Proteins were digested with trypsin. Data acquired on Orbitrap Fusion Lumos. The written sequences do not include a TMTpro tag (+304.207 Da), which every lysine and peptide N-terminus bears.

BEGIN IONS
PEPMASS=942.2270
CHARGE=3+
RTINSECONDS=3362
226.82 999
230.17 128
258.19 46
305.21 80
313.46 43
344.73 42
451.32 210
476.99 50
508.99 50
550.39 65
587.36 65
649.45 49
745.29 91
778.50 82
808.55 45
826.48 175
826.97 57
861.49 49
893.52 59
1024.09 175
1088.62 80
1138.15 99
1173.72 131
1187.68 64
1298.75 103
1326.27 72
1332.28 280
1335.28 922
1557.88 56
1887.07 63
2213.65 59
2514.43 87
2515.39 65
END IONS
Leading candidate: AKLHDYYKDEVVK (0.99)
Mods: only the fixed ones
Theoretical neutral mass: 2823.6641 Da
Matched intensity: 30%
Peak assignments:
| m/z | ion |
|---|---|
| 451.32 | y(1)+ |
| 550.39 | y(2)+ |
| 649.45 | y(3)+ |
| 778.50 | y(4)+ |
| 893.52 | y(5)+ |
| 826.48 | y(8)++ |
| 808.55 | b(2)+ |
| 1173.72 | b(5)+ |
| 587.36 | b(5)++ |
| 1024.09 | b(9)++ |
| 1088.62 | b(10)++ |
| 1138.15 | b(11)++ |
| 1187.68 | b(12)++ |
| 305.21 | intact tag |